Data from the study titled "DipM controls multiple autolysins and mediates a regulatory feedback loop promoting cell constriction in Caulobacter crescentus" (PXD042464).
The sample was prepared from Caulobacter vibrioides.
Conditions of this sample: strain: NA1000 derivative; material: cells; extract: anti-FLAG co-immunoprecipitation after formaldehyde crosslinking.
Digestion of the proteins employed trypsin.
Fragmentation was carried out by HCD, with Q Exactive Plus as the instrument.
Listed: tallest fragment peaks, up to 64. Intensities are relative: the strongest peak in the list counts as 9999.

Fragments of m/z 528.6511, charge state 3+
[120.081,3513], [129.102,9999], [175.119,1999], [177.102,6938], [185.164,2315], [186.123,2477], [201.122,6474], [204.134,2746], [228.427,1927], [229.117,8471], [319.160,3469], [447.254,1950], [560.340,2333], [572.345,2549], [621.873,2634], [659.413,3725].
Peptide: IDLVGKDAIVLKDGK, 99%
Modifications: none
Calculated monoisotopic mass: 1582.9294 Da
Precursor error: +1.3 ppm
Share of listed intensity explained: 74%
Backbone bonds with an ion: 8 of 14
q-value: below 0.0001
Order not fixed by the main ion series: I1-D2, G5-I9, G14-K15
Identified fragments: y1-18 at 129.102 | y2-18 at 186.123 | a2 at 201.122 | y2 at 204.134 | b2 at 229.117 | y3 at 319.160 | y4 at 447.254 | y5 at 560.340 | y11(2+) at 572.345 | y12(2+) at 621.873 | y6 at 659.413